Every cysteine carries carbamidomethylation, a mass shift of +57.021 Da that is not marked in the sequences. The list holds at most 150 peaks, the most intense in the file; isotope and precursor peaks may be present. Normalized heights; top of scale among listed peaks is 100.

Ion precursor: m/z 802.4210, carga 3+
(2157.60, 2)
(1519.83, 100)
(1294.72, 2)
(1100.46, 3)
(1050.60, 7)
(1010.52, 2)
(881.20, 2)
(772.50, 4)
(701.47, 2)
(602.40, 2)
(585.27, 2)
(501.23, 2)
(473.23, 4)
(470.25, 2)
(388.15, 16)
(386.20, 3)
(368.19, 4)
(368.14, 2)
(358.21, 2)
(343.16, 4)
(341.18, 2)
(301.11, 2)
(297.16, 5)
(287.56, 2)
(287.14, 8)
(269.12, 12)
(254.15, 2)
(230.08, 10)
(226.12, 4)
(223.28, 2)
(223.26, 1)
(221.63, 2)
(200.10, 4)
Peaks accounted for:
  602.40 y5
  701.47 y6
  772.50 y7
  1050.60 y9
  1294.72 y11
  1519.83 y14
  1010.52 y19²⁺
  200.10 b3
  287.14 b4
  386.20 b5
  473.23 b6
  269.12 b4-H2O
  368.19 b5-H2O
  358.21 a5
  226.12 internal PGA
  230.08 internal ND
  301.11 internal AND
  343.16 internal NDI
  388.15 internal SAND
  585.27 internal PGAMID
Sequence: GAASVSANDIPGAMIDYAVSLVRK
Est. probability: 90%
Monoisotopic mass: 2404.2420 Da | Precursor mass error: -0.4 ppm | Bonds covered: 10 of 23 | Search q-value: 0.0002 | From protein: Lysine biosynthesis enzyme (lysX2, A0A060HKA9) | Position in protein: 264-287 | Measured neutral mass: 2404.241 Da | Residues whose order the peaks leave open: G1-A3, A7-I10, P11-A13, M14-I15, D16-Y17, S20-K24

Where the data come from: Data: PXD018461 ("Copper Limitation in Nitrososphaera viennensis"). The biological source of the sample is Nitrososphaera viennensis EN76. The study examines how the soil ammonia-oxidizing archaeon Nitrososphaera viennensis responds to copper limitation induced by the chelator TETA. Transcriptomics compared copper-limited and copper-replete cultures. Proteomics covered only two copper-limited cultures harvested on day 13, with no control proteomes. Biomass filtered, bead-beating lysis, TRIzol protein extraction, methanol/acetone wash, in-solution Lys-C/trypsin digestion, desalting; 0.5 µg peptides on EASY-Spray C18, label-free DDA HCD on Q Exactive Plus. Conditions of this sample: strain: EN76; material: cells; treatment: copper limitation (TETA chelator); time: 13 days; extract: TRIzol protein extract. The sample was digested using trypsin. What were the spectra measured on? Q Exactive Plus. Processing: isotope clusters collapsed and converted to charge 1; other peaks left as measured.